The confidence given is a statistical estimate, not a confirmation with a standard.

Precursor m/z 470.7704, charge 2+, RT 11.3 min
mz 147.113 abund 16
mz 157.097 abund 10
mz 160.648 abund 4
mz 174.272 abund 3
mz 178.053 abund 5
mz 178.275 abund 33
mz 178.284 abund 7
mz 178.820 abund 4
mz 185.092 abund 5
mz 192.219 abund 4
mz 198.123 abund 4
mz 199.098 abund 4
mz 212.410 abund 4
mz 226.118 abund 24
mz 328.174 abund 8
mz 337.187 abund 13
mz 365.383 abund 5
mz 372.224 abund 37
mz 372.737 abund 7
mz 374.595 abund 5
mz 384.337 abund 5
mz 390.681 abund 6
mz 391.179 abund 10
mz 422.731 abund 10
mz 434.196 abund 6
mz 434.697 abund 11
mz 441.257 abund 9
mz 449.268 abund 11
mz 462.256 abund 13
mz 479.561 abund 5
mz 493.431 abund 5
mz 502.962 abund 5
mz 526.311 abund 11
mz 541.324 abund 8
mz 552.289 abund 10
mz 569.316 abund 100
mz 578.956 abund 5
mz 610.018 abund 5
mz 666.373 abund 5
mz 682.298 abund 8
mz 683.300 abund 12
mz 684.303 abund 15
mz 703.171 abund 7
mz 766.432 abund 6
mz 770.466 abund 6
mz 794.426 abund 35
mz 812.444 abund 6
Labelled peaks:
147.11  y1
372.22  y3
328.17  b3
441.26  b4
569.32  b5
666.37  b6
794.43  b7
552.29  b5-NH3
541.32  a5
766.43  a7
462.26  p-NH3++
198.12  int. QP-CO
226.12  int. QP
Assignment: NRGLQPQK, probability 95%
Chemical formula: C39H69N15O12 | Error: +1.3 ppm | Share of listed intensity explained: 51% | Bonds covered: 5 of 7 | Observed mass: 939.526 Da | Stretches of unproven order: N1-G3

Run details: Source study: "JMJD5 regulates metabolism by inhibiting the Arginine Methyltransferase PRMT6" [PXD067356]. Organisms in this study: Homo sapiens and Mus musculus. Recorded for this sample: genotype: JMJD5 wild type. Proteins were cut into peptides with trypsin. The peptide ions were fragmented by HCD; the mass spectrometer was Orbitrap Fusion Lumos.